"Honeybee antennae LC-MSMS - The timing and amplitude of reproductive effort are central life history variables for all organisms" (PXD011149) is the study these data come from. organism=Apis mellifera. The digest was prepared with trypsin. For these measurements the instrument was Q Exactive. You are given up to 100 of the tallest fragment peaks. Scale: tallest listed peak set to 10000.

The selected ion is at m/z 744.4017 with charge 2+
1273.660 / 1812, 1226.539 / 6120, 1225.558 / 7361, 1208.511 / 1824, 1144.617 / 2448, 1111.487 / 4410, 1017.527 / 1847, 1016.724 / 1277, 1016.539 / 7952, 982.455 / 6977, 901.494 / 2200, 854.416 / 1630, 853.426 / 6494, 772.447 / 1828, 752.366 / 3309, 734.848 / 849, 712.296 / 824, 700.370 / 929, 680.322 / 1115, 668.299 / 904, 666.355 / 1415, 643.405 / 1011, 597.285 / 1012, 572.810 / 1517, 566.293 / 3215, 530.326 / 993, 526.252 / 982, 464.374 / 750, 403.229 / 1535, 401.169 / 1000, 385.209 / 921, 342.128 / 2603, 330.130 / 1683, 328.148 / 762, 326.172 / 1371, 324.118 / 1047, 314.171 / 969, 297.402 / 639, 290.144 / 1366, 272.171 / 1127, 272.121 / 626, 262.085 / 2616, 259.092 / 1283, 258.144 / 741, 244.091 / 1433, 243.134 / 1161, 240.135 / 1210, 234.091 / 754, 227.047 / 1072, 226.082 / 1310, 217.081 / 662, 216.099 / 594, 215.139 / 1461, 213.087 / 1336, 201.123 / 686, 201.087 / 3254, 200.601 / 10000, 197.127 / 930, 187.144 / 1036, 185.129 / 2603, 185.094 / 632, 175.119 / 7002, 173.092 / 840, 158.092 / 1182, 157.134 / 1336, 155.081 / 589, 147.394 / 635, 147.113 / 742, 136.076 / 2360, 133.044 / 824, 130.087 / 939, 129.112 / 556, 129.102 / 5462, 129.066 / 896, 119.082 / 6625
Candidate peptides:
- LTEKDEEIEIIR: 99%
Modified residues: none
Molecular formula: C64H110N16O24
Precursor mass error: +0.6 ppm
Explained intensity: 22%
Bonds covered: 8 of 11
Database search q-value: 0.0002
Protein match: Paramyosin (LOC409787, A0A7M7L7D3)
Observed mass: 1486.789 Da
Residues the ladder does not order: L1-T2, E9-I11
Explained peaks: immonium R (129.112) | y1-NH3 (158.092) | y1 (175.119) | a2 (187.144) | b2-H2O (197.127) | b2 (215.139) | b3-H2O (326.172) | y4 (530.326) | y9++ (572.810) | y5 (643.405) | y6 (772.447) | y7 (901.494) | y8 (1016.539) | y9 (1144.617) | y10 (1273.660)
Probably mixed in: TC(+57.02)NEETWYIDR/2 at m/z 743.82, with b2 (262.085) | y2 (290.144) | y3 (403.229) | y4 (566.293) | y5 (752.366) | y7 (982.455)